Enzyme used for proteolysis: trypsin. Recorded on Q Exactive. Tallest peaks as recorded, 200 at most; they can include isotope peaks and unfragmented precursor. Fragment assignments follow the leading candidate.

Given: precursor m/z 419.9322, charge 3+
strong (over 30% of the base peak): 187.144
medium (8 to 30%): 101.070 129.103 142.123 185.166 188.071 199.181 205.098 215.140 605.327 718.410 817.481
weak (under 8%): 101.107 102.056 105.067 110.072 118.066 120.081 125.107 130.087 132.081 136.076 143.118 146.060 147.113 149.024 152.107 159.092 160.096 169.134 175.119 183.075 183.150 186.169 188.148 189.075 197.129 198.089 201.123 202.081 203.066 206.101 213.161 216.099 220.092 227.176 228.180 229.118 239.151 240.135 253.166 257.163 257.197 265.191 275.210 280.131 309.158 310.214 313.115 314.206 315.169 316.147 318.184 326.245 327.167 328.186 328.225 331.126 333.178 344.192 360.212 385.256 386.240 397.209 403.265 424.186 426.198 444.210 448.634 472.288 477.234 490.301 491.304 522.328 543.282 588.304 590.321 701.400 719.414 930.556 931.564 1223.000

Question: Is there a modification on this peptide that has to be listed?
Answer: No, none.

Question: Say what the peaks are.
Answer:
101.07 → imm. Q
101.11 → imm. K
129.10 → y1-H2O
130.09 → y1-NH3
147.11 → y1
185.17 → int. LV-CO
186.17 → int. LV-CO 13C
187.14 → a2
188.15 → a2 13C
197.13 → b2-H2O
198.09 → int. SQ-H2O
199.18 → int. LL-CO
201.12 → int. LD-CO
203.07 → int. DS
213.16 → int. LV
215.14 → b2
216.10 → int. SQ
227.18 → int. LL
228.18 → int. LL 13C
229.12 → int. LD
257.16 → int. QK
257.20 → y2-H2O
275.21 → y2
310.21 → b3-H2O
313.12 → int. DSQ-H2O
326.25 → int. LLV
328.19 → int. VLD
328.23 → b3
331.13 → int. DSQ
344.19 → int. SQK
385.26 → y3-H2O
386.24 → y3-NH3
403.27 → y3
444.21 → int. LDSQ
472.29 → y4-H2O
490.30 → y4
491.30 → y4 13C
522.33 → y9^2
588.30 → y5-NH3
605.33 → y5
718.41 → y6
719.41 → y6 13C
817.48 → y7

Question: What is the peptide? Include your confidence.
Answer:
  LTLLVLDSQKK 0.99

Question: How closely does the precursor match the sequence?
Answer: theoretical_mz=419.9307; error=+3.5 ppm.

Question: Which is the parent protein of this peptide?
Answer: V-type ATP synthase subunit I (HMPREF9195_00226, A0AA87TFG3, Treponema medium), residues 8 to 18.